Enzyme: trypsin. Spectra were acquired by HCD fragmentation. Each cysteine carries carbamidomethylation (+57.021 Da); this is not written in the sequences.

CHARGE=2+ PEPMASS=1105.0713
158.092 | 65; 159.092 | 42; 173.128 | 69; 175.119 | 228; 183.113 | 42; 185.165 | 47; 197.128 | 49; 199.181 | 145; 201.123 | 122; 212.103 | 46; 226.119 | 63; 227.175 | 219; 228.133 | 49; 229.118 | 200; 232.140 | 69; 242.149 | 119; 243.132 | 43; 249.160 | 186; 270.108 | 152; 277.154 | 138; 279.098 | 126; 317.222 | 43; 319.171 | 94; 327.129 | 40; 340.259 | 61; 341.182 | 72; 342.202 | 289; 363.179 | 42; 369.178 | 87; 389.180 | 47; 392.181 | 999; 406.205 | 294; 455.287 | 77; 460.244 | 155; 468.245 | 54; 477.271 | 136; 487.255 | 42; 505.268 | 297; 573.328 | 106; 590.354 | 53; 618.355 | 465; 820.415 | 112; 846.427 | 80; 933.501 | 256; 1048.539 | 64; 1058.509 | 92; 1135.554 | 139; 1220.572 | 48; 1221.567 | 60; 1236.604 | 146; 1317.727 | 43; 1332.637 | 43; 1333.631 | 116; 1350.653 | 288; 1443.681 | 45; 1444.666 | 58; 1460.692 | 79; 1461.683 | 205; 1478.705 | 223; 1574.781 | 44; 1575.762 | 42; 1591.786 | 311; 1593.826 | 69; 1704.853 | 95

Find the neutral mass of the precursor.
Subtract 1.00728 from the m/z and multiply the result by 2: 2208.128 Da.

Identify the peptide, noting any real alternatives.
LYDLLLQNTSDLSDLVSSGR [99%]

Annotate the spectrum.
[(158.092, "y1-NH3"), (173.128, "int(LS-CO)"), (175.119, "y1"), (183.113, "int(LS-H2O)"), (199.181, "int(LL-CO)"), (201.123, "int(LS)"), (227.175, "int(LL)"), (229.118, "int(DL)"), (232.140, "y2"), (242.149, "int(LQ)"), (249.160, "a2"), (277.154, "b2"), (279.098, "int(YD)"), (319.171, "y3"), (340.259, "int(LLL)"), (342.202, "int(DLL)"), (389.180, "y4-NH3"), (392.181, "b3"), (406.205, "y4"), (455.287, "int(DLLL)"), (477.271, "a4"), (487.255, "b4-H2O"), (505.268, "b4"), (590.354, "a5"), (618.355, "b5"), (820.415, "y8"), (933.501, "y9"), (1048.539, "y10"), (1135.554, "y11"), (1236.604, "y12"), (1332.637, "y13-H2O"), (1333.631, "y13-NH3"), (1350.653, "y13"), (1460.692, "y14-H2O"), (1461.683, "y14-NH3"), (1478.705, "y14"), (1591.786, "b14"), (1704.853, "b15")]

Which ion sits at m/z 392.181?
m/z 392.181: b3, the first 3 residues (LYD), charge 1+.

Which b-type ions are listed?
b2, b3, b4, b5, b14 and b15.

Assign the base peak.
For m/z 392.181, the assignment is b3: the first 3 residues (LYD), charge 1+.